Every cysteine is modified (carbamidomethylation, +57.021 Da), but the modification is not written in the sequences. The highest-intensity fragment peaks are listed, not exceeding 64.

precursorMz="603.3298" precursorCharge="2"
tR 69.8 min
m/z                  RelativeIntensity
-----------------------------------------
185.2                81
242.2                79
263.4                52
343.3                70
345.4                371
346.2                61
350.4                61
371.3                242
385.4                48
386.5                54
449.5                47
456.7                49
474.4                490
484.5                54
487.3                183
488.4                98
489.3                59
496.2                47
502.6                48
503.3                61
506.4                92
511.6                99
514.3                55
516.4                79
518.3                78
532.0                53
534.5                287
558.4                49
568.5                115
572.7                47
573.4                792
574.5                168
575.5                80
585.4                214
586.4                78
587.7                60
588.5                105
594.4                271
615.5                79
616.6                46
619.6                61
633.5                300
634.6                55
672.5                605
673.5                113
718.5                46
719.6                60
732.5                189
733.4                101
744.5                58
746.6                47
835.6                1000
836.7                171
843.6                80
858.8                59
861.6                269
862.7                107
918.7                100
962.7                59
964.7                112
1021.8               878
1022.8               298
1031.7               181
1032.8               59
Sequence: ALGEYVVEGIR (0.99)
Molecular formula: C54H88N14O17
Calculated mass: 1204.6452 Da
Error: -0.1 ppm
Stretches of unproven order: A1-L2
Fragment matches:
  835.6 y(7)+
  1021.8 y(9)+
  573.4 y(5)+
  672.5 y(6)+
  474.4 y(4)+
  345.4 y(3)+
  633.5 b(6)+
  1022.8 y(9)+ isotope
  534.5 b(5)+
  594.4 prec-H2O++
  861.6 b(8)+
  371.3 b(4)+
  732.5 b(7)+
  1031.7 b(10)+
  836.7 y(7)+ isotope
  574.5 y(5)+ isotope
  673.5 y(6)+ isotope
  964.7 y(8)+
  862.7 b(8)+ isotope
  733.4 b(7)+ isotope
  918.7 b(9)+
  511.6 y(9)++
  185.2 b(2)+
  843.6 b(8)-H2O+
  516.4 b(5)-H2O+
  615.5 b(6)-H2O+
  242.2 b(3)+
  343.3 a(4)+
  1032.8 b(10)+ isotope
  634.6 b(6)+ isotope

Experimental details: Sampled organism(s): Myxococcus xanthus DK 1622. Conditions of this sample: strain: DK1622; material: colony cells from interaction zone; medium: CTT agar (1.5%); pairing: wild type with wild type (non-boundary); genotype: wild type. Digestion enzyme: trypsin. For these measurements the instrument was LTQ Orbitrap Velos and fragmentation was done by CID. Fragments were measured at unit resolution, so match them within 0.5 m/z.